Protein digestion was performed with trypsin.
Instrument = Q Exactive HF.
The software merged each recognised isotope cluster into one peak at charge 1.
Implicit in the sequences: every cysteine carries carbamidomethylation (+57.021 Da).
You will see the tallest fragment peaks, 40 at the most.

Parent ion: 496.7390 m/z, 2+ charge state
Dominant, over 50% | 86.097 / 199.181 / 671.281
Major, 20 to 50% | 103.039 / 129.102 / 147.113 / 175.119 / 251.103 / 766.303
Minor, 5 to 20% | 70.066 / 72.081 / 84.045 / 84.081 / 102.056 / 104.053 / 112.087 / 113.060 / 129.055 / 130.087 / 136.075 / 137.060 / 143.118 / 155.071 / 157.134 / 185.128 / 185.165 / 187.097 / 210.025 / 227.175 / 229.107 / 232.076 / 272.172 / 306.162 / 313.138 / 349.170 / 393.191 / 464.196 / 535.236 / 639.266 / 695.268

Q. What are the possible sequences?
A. LIACADSDK, confident

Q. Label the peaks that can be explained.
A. 147.113 is y(1); 349.170 is y(3); 464.196 is y(4); 535.236 is y(5); 695.268 is y(6); 766.303 is y(7); 227.175 is b(2); 129.102 is y(1)-H2O; 130.087 is y(1)-NH3; 199.181 is a(2); 84.081 is Imm-K-NH3; 86.097 is Imm-L/I

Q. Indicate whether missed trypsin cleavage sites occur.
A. Missed sites: 0.

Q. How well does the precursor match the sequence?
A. Calculated m/z: 496.7395; error: -1.0 ppm.